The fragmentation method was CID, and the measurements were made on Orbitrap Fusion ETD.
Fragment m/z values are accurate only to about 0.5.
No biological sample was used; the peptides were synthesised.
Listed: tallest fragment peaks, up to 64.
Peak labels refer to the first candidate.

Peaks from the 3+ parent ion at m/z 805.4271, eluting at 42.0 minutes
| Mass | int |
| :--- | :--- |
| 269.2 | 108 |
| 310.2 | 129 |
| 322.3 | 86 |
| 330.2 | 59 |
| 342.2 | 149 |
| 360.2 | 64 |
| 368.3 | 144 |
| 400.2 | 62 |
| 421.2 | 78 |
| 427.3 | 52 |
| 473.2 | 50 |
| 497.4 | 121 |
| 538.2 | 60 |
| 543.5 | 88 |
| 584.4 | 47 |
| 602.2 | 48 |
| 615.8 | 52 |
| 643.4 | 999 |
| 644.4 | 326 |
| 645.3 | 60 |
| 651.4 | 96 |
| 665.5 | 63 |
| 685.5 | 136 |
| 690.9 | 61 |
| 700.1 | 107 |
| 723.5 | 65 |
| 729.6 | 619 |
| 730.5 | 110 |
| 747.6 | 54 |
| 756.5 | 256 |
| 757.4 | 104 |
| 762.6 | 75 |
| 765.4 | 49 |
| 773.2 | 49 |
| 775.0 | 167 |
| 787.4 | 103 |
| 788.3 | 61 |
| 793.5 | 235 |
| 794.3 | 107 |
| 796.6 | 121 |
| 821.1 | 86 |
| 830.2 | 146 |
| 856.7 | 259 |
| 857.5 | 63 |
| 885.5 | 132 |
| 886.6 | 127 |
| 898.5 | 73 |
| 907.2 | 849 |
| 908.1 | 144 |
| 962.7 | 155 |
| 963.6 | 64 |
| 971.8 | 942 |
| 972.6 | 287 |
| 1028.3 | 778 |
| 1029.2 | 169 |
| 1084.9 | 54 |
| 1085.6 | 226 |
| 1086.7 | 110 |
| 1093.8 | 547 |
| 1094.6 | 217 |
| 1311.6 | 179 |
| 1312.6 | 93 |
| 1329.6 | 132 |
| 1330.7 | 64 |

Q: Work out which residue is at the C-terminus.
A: Lysine [K].

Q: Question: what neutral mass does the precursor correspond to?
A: Take the m/z, subtract 1.00728, multiply what remains by 3, and you get 2413.259 Da.

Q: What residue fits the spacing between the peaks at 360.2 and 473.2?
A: The gap is 113.0, which matches leucine or isoleucine (L/I), residue mass 113.1.

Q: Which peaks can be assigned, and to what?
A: 643.4 [y6], 971.8 [y17²⁺], 907.2 [y16²⁺], 1028.3 [y18²⁺], 729.6 [y19³⁺], 1093.8 [y19²⁺], 644.4 [y6 iso1], 856.7 [y15²⁺], 756.5 [y7], 1085.6 [y10], 1311.6 [b11-H2O], 775.0 [y14²⁺], 962.7 [y17-H2O²⁺], 342.2 [b3-H2O], 830.2 [b14²⁺], 885.5 [y8], 1329.6 [b11], 1086.7 [y10 iso1], 757.4 [y7 iso1], 1312.6 [b11-H2O iso1], 543.5 [y10²⁺], 322.3 [y6²⁺], 821.1 [b14-H2O²⁺], 762.6 [y20³⁺], 360.2 [b3], 1330.7 [b11 iso1], 665.5 [b11²⁺], 615.8 [b10²⁺], 473.2 [b4], 765.4 [b13²⁺], 602.2 [b5]

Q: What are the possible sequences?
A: EVMLETYNHLVSLEIPSSKPK (0.99)

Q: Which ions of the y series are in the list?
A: y6, y7, y8, y10, y14, y15, y16, y17, y18, y19 and y20.

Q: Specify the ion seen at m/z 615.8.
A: m/z 615.8 represents b10²⁺, namely the first 10 residues (EVMLETYNHL), charge 2+.

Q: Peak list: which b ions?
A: b3, b4, b5, b10, b11, b13 and b14.